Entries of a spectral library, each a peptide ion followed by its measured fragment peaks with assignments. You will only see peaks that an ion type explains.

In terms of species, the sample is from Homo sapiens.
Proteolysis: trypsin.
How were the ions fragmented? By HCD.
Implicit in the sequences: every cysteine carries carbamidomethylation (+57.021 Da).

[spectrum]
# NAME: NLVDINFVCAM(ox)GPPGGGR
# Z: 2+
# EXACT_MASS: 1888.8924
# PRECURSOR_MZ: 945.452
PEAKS
[200.139]=100 [a2]
[228.134]=79 [b2]
[911.409]=41 [y10-64]
[597.309]=38 [y7]
[1271.595]=35 [y13-64]
[540.290]=34 [y6]
[327.203]=33 [b3]
[1010.481]=32 [y11-64]
[442.229]=29 [b4]
[975.419]=28 [y10]
[815.388]=15 [y9]
[1158.551]=15 [y12-64 M+1]
[1157.552]=15 [y12-64]
[1074.486]=14 [y11]
[751.381]=13 [y9-64]
[175.119]=12 [y1]
[343.161]=12 [internal DIN]
[1335.583]=11 [y13]
[680.346]=11 [y8-64]
[310.175]=6 [b3-17]
[1221.530]=6 [y12]
[744.344]=5 [y8]
[346.183]=5 [y4]
[580.285]=4 [y7-17]
[523.259]=4 [y6-17]
[309.191]=4 [b3-18]
[555.313]=4 [b5]
[120.080]=4 [immonium F]
[425.201]=4 [b4-17]
[232.140]=3 [y2]
[215.102]=3 [internal VD]
[361.188]=3 [internal NFV]
ID confidence: 99%

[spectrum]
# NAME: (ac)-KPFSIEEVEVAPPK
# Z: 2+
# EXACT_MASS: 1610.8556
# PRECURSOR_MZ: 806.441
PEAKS
[341.220]=100 [y3]
[415.236]=28 [b3]
[244.167]=23 [y2]
[173.129]=19 [internal SI-28]
[268.167]=19 [b2]
[201.125]=16 [internal SI]
[412.259]=14 [y4]
[1198.643]=12 [y11 M+1]
[240.172]=12 [a2]
[997.522]=11 [y9]
[129.103]=11 [y1-18]
[217.135]=11 [internal PF-28]
[147.114]=11 [y1]
[120.082]=9 [immonium F]
[245.130]=9 [internal PF]
[143.119]=8 [a1]
[1345.712]=8 [y12 M+1]
[1197.636]=8 [y11]
[1101.557]=8 [b9]
[1344.704]=7 [y12]
[484.259]=7 [b4-18]
[502.268]=7 [b4]
[130.087]=7 [y1-17]
[323.210]=6 [y3-18]
[868.487]=6 [y8]
[1110.604]=6 [y10]
[226.157]=4 [y2-18]
[1442.754]=4 [y13 M+1]
[721.385]=4 [y13^2]
[873.441]=4 [b7]
[511.326]=4 [y5]
[397.227]=3 [b3-18]
[640.373]=3 [y6]
[797.930]=3 [precursor-17^2]
[332.163]=3 [internal PFS]
[1441.752]=3 [y13]
[314.152]=3 [internal PFS-18]
[744.390]=3 [b6]
[229.121]=3 [internal EV]
[739.436]=3 [y7]
[1271.646]=3 [b11]
[169.098]=3 [internal AP]
[703.333]=3 [internal PFSIEE]
[102.056]=3 [immonium E]
[215.142]=2 [internal IE-28]
[195.114]=2 [internal PP]
[235.109]=2 [internal FS]
[972.512]=2 [b8]
[486.760]=2 [b8^2]
[615.360]=2 [b5]
[712.878]=2 [y13-17^2]
[183.114]=1 [internal SI-18]
[797.425]=1 [precursor-18^2]
[141.103]=1 [internal AP-28]
[243.135]=1 [internal IE]
[587.359]=1 [a5]
ID confidence: 90%
Lower-ranked matches: K(ac)PFSIEEVEVAPPK (prob. 10%)

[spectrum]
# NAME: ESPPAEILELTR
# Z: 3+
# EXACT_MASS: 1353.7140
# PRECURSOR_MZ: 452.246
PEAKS
[518.293]=100 [y4]
[631.376]=66 [y5]
[395.192]=60 [internal PPAE]
[389.250]=55 [y3]
[175.119]=31 [y1]
[508.275]=24 [internal PPAEI]
[611.268]=24 [b6]
[102.055]=23 [a1]
[266.149]=19 [internal PPA]
[276.165]=17 [y2]
[259.138]=15 [y2-17]
[593.255]=15 [b6-18]
[215.138]=15 [internal LT]
[724.341]=15 [b7]
[500.279]=14 [y4-18]
[298.140]=14 [internal PAE]
[744.460]=13 [y6]
[243.133]=12 [internal EI]
[296.123]=12 [b3-18]
[199.180]=11 [internal IL-28]
[569.823]=10 [y10^2]
[464.211]=10 [b5-18]
[197.128]=10 [internal LT-18]
[393.174]=10 [b4-18]
[199.071]=9 [b2-18]
[169.097]=8 [internal PA]
[225.123]=5 [internal EI-18]
[482.224]=4 [b5]
[158.092]=4 [y1-17]
[141.101]=4 [internal PA-28]
[521.301]=4 [y9^2]
[189.087]=3 [a2]
[944.536]=3 [y8]
[873.497]=3 [y7]
[583.269]=3 [a6]
[1041.578]=3 [y9]
[227.176]=2 [internal IL]
[185.091]=2 [internal SP]
[217.081]=2 [b2]
[316.193]=2 [y5^2]
[411.185]=2 [b4]
ID confidence: 99%

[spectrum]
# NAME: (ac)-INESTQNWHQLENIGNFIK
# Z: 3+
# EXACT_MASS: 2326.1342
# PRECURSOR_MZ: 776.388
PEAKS
[128.107]=100 [a1]
[1030.003]=64 [y17^2 M+1]
[965.481]=58 [y16^2 M+1]
[270.144]=29 [b2]
[1029.503]=27 [y17^2]
[964.980]=26 [y16^2]
[1020.994]=23 [y17-17^2]
[578.328]=18 [y5]
[1086.522]=18 [y18^2]
[1312.700]=15 [y11]
[1078.011]=14 [y18-17^2]
[1047.579]=14 [y9]
[1175.635]=14 [y10]
[252.134]=14 [b2-18]
[120.080]=12 [immonium F]
[147.112]=12 [y1]
[921.470]=12 [y15^2]
[807.418]=11 [y13^2 M+1]
[399.186]=11 [b3]
[805.459]=11 [y7]
[862.433]=10 [y14-17^2]
[934.496]=9 [y8]
[260.197]=8 [y2]
[656.856]=8 [y11^2]
[253.117]=8 [b2-17]
[407.263]=7 [y3]
[242.150]=7 [a2]
[1020.493]=7 [y17-18^2]
[244.093]=7 [internal NE]
[870.948]=7 [y14^2]
[806.911]=6 [y13^2]
[750.388]=6 [y12^2 M+1]
[956.475]=6 [y16-17^2]
[1034.476]=5 [b17^2]
[110.071]=5 [immonium H]
[382.159]=5 [b3-17]
[521.306]=5 [y4]
[130.087]=4 [y1-17]
[159.092]=4 [immonium W]
[1498.774]=4 [y12]
[749.889]=4 [y12^2]
[691.407]=4 [y6]
[319.142]=4 [internal GNF]
[469.190]=2 [b4-17]
[381.174]=2 [b3-18]
ID confidence: 99%

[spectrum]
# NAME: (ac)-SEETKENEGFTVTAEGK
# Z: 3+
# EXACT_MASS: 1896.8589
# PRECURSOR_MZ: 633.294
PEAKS
[505.260]=100 [y5]
[705.375]=89 [y7]
[120.080]=80 [immonium F]
[231.097]=58 [a2]
[604.327]=56 [y6]
[811.387]=38 [y15-18^2]
[909.461]=38 [y9]
[102.054]=37 [a1]
[129.102]=36 [y1-18]
[201.086]=34 [internal AE]
[241.081]=31 [b2-18]
[820.393]=28 [y15^2]
[204.134]=27 [y2]
[259.091]=27 [b2]
[404.212]=25 [y4]
[755.871]=24 [y14^2]
[852.447]=22 [y8]
[173.092]=20 [internal TA]
[333.175]=16 [y3]
[201.123]=15 [internal TV]
[627.286]=14 [precursor-18^3]
[147.112]=13 [y1]
[860.357]=11 [b7]
[388.134]=10 [b3]
[746.318]=10 [b6]
[173.128]=10 [internal TV-28]
[891.453]=9 [y9-18]
[746.867]=9 [y14-18^2]
[811.876]=9 [y15-17^2]
[1276.515]=9 [b11-18]
[884.917]=9 [y16^2]
[315.165]=8 [y3-18]
[417.724]=6 [y8-18^2]
ID confidence: 99%

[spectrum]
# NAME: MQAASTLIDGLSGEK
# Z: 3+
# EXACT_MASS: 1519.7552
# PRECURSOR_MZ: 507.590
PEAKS
[230.114]=100 [internal AAS]
[705.341]=88 [y7]
[129.102]=64 [y1-18]
[590.319]=53 [y6]
[420.209]=52 [y4]
[147.113]=50 [y1]
[130.086]=34 [y1-17]
[260.106]=32 [b2]
[258.146]=30 [y2-18]
[333.176]=24 [y3]
[402.185]=22 [b4]
[818.426]=20 [y8]
[331.147]=18 [b3]
[104.053]=18 [immonium M]
[533.295]=15 [y5]
[276.154]=13 [y2]
[286.140]=6 [internal IDG]
ID confidence: 99%